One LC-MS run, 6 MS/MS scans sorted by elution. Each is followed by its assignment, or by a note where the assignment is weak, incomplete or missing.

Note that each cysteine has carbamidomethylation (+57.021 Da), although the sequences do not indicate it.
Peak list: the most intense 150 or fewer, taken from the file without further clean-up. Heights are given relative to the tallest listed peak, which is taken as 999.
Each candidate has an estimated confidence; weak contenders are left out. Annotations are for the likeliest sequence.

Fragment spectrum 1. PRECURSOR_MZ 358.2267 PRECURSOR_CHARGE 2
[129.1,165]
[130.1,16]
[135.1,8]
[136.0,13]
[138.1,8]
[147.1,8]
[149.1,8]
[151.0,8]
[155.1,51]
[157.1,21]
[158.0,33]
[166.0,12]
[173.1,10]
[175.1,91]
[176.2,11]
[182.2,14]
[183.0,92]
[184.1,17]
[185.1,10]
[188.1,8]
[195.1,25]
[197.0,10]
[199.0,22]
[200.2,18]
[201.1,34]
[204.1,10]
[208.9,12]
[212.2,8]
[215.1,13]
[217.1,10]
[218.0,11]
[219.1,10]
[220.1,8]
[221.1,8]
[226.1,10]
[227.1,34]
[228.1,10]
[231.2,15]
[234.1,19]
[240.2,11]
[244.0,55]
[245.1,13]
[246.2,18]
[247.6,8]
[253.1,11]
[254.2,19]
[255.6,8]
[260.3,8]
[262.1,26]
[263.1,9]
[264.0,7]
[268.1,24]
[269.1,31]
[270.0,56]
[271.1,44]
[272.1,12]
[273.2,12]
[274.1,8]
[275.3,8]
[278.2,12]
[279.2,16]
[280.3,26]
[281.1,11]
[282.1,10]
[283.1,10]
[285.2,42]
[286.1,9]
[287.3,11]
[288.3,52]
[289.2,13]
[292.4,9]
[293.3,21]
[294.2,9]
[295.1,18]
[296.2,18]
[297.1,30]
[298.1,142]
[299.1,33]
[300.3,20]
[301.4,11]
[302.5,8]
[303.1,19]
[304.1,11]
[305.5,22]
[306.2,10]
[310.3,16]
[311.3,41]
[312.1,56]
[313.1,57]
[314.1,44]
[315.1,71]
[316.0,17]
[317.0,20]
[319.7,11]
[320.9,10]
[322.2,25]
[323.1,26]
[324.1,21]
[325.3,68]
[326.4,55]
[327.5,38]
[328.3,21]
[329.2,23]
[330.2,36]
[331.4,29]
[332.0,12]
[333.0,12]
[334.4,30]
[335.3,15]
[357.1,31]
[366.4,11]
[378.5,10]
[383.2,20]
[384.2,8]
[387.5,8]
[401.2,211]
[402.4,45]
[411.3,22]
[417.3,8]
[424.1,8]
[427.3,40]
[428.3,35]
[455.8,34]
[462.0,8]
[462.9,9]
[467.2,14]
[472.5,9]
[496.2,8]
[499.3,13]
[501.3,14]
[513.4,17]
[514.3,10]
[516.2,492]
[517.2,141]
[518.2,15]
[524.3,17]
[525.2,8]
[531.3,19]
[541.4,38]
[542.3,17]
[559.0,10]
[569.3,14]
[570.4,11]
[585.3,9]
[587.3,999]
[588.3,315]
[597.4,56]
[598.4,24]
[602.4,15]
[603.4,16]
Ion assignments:
* 129.1 = y1-H2O
* 183.0 = b2-NH3
* 313.1 = b3
* 516.2 = y5
* 517.2 = y5 M+1
* 587.3 = y6
* 588.3 = y6 M+1
Leading candidate: KAIAANK
P(correct): 80%
Observed mass: 714.439 Da

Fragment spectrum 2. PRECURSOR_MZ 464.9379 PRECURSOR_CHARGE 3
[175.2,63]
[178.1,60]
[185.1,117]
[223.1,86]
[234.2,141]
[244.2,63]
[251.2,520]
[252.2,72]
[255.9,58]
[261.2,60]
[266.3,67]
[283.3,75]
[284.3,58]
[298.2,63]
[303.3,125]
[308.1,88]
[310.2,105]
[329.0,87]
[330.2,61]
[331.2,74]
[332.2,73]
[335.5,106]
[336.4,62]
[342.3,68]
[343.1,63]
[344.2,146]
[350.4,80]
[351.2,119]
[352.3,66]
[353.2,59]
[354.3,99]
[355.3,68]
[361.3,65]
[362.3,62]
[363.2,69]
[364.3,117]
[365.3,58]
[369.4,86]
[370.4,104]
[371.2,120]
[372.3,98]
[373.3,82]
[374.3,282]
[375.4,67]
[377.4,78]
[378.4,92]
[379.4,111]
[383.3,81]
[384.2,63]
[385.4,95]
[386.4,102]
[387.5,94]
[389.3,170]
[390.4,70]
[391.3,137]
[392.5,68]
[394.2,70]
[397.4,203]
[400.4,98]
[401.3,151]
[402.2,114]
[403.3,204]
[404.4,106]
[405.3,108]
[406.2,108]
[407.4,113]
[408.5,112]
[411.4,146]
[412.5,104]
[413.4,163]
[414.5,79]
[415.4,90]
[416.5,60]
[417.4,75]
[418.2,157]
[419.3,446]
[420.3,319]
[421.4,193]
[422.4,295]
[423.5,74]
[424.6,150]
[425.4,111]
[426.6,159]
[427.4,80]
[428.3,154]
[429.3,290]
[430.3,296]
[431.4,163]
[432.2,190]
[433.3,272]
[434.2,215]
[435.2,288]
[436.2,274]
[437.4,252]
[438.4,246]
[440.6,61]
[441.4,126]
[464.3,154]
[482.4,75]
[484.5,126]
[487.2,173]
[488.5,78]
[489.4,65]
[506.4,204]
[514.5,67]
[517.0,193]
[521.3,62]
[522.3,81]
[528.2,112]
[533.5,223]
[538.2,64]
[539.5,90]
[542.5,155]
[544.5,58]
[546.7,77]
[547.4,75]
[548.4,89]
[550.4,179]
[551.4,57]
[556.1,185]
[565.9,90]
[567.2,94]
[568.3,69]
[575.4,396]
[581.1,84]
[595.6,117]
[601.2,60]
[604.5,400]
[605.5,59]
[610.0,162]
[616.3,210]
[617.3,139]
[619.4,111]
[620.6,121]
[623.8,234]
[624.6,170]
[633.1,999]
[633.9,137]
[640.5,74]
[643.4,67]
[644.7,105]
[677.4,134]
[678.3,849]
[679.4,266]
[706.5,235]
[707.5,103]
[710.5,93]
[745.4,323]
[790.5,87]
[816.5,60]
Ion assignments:
* 283.3 = b3
* 310.2 = y2
* 422.4 = y7 2+ or y12 3+
* 506.4 = y4
* 542.5 = b11 2+
* 550.4 = b6
* 551.4 = b6 M+1
* 604.5 = y11 2+
* 619.4 = y5
* 633.1 = y12 2+
* 706.5 = y6
* 707.5 = y6 M+1
Leading candidate: KGPPVAHSLPVYK
P(correct): 90%
Error: -0.5 ppm | Matched intensity: 14% | Bond coverage: 8 of 12 | Observed mass: 1391.792 Da

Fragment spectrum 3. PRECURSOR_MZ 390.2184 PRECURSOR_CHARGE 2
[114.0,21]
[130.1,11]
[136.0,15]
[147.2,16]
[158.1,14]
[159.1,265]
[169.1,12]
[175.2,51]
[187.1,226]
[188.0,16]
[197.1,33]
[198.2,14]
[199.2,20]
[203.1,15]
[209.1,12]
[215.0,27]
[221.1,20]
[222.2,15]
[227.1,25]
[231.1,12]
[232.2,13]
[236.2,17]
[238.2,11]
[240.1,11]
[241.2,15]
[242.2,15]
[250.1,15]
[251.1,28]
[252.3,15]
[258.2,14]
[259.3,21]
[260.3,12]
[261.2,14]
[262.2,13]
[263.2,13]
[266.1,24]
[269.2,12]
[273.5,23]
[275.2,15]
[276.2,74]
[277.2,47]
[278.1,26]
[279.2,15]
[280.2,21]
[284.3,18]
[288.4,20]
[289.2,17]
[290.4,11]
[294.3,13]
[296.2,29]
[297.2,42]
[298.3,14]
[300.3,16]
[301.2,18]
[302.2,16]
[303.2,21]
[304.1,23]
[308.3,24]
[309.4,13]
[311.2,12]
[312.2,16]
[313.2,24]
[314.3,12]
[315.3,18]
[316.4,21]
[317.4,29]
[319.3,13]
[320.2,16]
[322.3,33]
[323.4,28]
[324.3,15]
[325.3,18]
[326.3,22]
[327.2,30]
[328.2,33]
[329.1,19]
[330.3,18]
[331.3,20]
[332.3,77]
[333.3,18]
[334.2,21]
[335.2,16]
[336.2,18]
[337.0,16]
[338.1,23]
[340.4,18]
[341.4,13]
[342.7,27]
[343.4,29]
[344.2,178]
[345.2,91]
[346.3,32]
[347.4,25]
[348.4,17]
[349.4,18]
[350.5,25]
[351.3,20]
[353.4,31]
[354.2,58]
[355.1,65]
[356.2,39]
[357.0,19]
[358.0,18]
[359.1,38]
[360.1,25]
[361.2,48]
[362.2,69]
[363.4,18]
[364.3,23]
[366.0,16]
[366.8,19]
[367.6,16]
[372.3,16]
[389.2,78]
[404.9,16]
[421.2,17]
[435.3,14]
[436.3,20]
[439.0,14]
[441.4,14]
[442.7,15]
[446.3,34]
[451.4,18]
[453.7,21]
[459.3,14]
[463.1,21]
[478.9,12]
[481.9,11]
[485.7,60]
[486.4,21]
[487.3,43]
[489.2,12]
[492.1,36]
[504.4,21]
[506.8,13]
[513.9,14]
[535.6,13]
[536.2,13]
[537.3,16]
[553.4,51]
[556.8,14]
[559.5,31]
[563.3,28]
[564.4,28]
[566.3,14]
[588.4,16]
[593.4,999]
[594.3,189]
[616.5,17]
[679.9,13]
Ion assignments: no ion series assigned
Leading candidate: unassigned
Observed mass: 778.422 Da

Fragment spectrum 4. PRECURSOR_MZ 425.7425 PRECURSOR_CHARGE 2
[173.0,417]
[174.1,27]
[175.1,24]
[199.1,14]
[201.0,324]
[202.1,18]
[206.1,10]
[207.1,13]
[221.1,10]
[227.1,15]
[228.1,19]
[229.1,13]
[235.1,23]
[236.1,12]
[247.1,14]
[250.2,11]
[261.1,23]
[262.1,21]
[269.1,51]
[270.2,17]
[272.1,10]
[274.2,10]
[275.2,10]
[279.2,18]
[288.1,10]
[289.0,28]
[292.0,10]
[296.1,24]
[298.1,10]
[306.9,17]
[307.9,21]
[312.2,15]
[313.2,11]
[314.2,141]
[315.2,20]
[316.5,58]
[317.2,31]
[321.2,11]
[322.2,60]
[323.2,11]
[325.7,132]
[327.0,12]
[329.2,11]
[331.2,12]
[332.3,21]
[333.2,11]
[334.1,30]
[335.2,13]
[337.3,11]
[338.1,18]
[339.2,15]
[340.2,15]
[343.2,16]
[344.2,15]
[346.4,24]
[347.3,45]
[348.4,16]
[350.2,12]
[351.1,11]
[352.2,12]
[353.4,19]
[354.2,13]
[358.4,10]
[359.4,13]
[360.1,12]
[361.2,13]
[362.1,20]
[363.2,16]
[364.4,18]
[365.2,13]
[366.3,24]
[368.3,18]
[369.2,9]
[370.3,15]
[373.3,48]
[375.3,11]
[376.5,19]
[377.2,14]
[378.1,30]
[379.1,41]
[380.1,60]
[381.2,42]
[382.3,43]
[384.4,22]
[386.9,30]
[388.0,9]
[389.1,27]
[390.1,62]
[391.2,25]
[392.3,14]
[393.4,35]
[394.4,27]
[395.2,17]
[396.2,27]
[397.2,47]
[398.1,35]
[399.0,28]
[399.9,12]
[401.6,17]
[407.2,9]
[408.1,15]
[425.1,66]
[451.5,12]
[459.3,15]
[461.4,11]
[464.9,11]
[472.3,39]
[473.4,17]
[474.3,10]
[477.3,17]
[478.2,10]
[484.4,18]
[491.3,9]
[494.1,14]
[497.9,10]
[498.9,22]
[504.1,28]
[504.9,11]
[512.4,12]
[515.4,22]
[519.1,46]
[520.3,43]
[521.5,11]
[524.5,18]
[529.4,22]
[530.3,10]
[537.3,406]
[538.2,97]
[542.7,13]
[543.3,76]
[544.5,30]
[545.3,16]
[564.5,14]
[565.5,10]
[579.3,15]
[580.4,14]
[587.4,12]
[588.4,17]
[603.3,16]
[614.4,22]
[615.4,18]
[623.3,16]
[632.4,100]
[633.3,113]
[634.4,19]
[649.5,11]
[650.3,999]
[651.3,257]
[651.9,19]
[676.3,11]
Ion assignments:
* 173.0 = a2
* 175.1 = y1
* 201.0 = b2
* 296.1 = b3-H2O
* 314.2 = b3
* 322.2 = y2
* 325.7 = y5 2+
* 537.3 = y4
* 538.2 = y4 M+1
* 632.4 = y5-H2O
* 633.3 = y5-NH3
* 634.4 = y5-NH3 M+1
* 650.3 = y5
* 651.3 = y5 M+1
Leading candidate: SLLNTFR
P(correct): 70%
Observed mass: 849.470 Da

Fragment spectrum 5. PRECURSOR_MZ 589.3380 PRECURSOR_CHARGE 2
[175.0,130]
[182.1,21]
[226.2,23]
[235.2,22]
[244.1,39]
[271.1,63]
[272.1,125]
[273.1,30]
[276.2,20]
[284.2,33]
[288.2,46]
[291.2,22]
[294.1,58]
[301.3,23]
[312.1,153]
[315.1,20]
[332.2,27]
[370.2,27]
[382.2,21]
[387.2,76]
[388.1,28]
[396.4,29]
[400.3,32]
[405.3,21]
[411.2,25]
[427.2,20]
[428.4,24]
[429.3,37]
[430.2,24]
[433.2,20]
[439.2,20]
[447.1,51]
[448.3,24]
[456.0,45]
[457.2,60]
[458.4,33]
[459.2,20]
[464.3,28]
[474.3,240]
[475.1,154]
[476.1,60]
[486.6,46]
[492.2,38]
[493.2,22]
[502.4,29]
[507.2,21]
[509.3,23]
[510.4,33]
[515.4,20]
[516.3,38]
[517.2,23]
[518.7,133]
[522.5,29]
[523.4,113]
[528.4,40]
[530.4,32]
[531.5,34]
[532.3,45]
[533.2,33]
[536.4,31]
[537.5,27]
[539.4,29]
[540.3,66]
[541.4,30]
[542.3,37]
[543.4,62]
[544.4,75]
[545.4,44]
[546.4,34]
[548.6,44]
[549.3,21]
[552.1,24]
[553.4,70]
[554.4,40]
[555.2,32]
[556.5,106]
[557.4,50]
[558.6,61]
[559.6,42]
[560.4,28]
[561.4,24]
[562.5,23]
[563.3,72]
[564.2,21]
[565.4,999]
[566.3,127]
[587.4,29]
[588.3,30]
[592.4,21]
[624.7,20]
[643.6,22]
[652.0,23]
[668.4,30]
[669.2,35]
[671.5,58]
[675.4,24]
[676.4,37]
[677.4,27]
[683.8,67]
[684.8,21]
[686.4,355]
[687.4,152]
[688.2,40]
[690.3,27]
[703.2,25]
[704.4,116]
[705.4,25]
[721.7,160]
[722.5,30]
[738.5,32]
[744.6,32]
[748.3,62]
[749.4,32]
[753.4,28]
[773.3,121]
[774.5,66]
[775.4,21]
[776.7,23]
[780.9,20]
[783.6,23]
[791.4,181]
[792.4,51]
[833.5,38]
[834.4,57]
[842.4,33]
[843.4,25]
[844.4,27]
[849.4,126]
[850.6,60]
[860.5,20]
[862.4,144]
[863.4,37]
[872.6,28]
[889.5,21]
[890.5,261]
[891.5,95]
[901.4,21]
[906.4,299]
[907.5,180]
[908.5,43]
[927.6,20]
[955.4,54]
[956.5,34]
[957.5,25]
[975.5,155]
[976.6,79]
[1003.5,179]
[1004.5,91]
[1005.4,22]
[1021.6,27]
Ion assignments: no ion series assigned
Leading candidate: no reliable match
Observed mass: 1176.661 Da

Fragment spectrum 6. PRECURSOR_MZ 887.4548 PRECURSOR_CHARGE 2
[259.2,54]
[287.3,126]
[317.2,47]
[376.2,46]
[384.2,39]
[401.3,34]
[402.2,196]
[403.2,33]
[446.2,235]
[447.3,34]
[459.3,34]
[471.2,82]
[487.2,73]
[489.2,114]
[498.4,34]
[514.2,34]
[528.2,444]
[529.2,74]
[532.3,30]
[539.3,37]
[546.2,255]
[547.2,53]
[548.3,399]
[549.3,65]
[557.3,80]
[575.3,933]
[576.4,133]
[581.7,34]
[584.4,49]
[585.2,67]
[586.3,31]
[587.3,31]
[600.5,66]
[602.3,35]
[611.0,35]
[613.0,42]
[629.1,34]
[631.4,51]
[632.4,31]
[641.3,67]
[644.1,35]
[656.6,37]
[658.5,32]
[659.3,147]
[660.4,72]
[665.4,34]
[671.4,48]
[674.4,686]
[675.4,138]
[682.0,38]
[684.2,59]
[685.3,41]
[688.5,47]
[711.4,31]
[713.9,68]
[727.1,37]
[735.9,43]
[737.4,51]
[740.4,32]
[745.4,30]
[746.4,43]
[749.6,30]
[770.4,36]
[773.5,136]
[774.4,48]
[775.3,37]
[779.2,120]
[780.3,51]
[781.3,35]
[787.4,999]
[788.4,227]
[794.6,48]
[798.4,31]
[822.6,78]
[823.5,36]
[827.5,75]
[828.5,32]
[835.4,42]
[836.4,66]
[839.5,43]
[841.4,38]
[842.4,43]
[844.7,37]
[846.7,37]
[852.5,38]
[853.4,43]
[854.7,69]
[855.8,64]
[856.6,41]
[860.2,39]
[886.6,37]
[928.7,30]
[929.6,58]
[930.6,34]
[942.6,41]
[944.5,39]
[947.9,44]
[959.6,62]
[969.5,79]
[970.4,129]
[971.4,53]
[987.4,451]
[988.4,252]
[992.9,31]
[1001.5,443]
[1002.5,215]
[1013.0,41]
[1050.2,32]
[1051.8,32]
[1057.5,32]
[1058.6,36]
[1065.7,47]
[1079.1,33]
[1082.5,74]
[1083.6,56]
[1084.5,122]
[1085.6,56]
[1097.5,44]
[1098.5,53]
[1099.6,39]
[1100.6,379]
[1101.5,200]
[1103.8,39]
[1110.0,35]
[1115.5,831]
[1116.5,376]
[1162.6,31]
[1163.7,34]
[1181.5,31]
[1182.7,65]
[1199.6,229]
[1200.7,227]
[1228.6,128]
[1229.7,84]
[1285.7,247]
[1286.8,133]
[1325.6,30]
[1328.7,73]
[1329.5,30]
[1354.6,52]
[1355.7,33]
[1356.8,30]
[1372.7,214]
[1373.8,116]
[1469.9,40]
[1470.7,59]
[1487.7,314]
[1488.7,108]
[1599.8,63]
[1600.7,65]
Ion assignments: no ion series assigned
Leading candidate: unknown
Observed mass: 1772.895 Da

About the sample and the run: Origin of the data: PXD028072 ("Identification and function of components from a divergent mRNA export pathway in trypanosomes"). Sampled organism(s): Trypanosoma cruzi Dm28c. Digestion: trypsin. Instrument | LTQ Orbitrap XL ETD. Low-resolution MS/MS; allow 0.5 m/z on fragment masses.